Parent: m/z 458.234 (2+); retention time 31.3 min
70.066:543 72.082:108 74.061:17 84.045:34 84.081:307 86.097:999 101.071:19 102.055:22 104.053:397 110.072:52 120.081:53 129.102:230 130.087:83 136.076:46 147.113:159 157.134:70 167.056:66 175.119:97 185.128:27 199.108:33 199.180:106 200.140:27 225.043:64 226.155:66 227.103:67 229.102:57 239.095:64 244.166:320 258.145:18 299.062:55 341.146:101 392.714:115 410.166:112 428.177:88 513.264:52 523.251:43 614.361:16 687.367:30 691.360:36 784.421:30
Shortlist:
1. MPENSIPK [0.98]
Mods: none; Molecular formula: C39H66N10O13S; Intensity explained: 76%; Residues whose order the peaks leave open: E3-I6
Marked peaks:
- 147.113: y1 +K
- 244.166: y2 +P
- 687.367: y6
- 784.421: y7 +P
- 392.714: y7++
- 229.102: b2 +MP
- 129.102: y1-H2O
- 130.087: y1-NH3
- 226.155: y2-H2O
- 199.108: internal PE-CO
- 227.103: internal PE
- 341.146: internal PEN
- 428.177: internal PENS
- 70.066: imm. P
- 84.045: imm. E-H2O
- 84.081: imm. K-NH3
- 86.097: imm. L/I
- 102.055: imm. E
- 104.053: imm. M

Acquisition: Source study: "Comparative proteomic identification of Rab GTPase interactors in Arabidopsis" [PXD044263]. The biological material was derived from Arabidopsis thaliana. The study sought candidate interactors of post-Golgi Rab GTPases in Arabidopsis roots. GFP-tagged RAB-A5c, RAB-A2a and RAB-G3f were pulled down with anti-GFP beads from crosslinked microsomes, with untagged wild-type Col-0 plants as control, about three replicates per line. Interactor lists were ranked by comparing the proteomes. The protease here was trypsin. Run on Q Exactive.